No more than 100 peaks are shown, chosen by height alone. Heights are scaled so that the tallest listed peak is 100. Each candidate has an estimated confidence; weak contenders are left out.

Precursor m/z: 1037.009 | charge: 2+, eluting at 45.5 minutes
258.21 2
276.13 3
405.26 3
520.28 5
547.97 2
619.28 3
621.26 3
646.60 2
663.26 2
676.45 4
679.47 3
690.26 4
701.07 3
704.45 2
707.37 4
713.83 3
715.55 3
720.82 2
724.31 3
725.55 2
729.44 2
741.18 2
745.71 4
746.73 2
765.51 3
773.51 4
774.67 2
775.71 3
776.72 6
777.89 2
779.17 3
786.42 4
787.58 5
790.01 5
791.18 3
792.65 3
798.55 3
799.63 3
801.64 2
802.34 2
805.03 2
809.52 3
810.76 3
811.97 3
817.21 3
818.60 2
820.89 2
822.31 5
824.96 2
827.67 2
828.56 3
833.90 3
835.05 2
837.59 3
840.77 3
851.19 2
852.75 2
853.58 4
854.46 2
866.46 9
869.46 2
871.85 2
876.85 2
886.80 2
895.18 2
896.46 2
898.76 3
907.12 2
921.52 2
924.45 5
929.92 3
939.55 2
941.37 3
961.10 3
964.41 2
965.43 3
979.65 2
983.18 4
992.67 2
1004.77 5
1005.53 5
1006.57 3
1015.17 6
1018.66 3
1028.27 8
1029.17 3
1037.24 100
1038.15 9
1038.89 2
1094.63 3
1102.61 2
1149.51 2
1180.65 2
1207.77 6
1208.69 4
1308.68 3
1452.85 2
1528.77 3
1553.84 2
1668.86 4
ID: RYAEVASFIGITGSTDEEK (0.99)
Elemental formula: C90H141N23O33 | Bond coverage: 9 of 18 | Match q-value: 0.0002 | Taxon: Ruminiclostridium cellulolyticum | Neutral mass: 2072.003 Da | Order not shown by the fragments: R1-V5, S7-F8, I9-G10, G13-S14, T15-D16, E18-K19
Interpreted peaks:
276.13: y2 +EK
405.26: y3 +E
621.26: y5 +TD
765.51: y7 +GS
866.46: y8 +T
979.65: y9 +I
1149.51: y11 +IG
619.28: b5
690.26: b6 +A
924.45: b8 +SF
1094.63: b10 +IG
547.97: b10++
1207.77: b11 +I
1308.68: b12 +T
1452.85: b14 +GS
1668.86: b16 +TD
258.21: y2-H2O
896.46: a8
1028.27: precursor-H2O++
1208.69: b11 13C

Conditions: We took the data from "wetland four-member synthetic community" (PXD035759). Experimental condition: organism: Ruminiclostridium cellulolyticum + Desulfovibrio vulgaris + Methanospirillum hungatei + Methanosaeta concilii; strain: H10 + Hildenborough + JF-1 + GP6; material: cells (quad-culture cell pellet); medium: modified VM medium with 10 g/L cellulose. The digestion used trypsin. The spectra come from LTQ Orbitrap Elite, and fragmentation was by HCD. Expect fragment mass errors of up to 0.5 m/z.